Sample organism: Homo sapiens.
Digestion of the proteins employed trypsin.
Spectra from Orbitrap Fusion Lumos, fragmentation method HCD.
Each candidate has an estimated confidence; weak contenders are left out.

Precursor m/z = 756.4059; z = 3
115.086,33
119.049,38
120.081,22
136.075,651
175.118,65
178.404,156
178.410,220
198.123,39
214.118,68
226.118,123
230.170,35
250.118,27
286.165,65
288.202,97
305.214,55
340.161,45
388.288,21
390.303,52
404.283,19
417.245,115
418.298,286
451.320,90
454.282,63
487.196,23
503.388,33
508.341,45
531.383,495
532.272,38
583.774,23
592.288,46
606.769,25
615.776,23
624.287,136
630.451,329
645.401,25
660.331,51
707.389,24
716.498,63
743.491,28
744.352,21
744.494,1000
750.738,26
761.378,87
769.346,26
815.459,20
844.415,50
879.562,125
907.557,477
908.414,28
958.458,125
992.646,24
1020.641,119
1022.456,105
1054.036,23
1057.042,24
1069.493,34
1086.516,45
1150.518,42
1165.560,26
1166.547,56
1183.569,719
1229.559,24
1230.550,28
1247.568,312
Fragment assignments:
175.118: y1
288.202: y2
417.245: y3
532.272: y4
660.331: y5
761.378: y6
908.414: y7
1022.456: y8
1150.518: y9
1247.568: y10
624.287: y10(2+)
418.298: b1
531.383: b2
630.451: b3
744.494: b4
907.557: b5
1020.641: b6
744.352: y6-NH3
844.415: y7-CH4SO
958.458: y8-CH4SO
1086.516: y9-CH4SO
1183.569: y10-CH4SO
1229.559: y10-H2O
1230.550: y10-NH3
592.288: y10-CH4SO(2+)
615.776: y10-NH3(2+)
390.303: a1
503.388: a2
716.498: a4
879.562: a5
992.646: a6
198.123: internal-PQ-CO
214.118: internal-VN
226.118: internal-PQ
340.161: internal-PQN
487.196: internal-PQNM(+15.99)
136.075: imm Y
305.214: intact tag
Matches:
  (+304.21)-LIVNYLPQNM(+15.99)TQDELR: 0.99
Mods: a TMTpro tag on the N-terminus and oxidation on M10 | Calculated mass: 2266.1952 Da | Intensity explained: 84% | Backbone bonds with an ion: 15 of 15 | Protein: ELAV-like protein 1 (ELAVL1, Q15717) | Peptide ends: one end was not made by the enzyme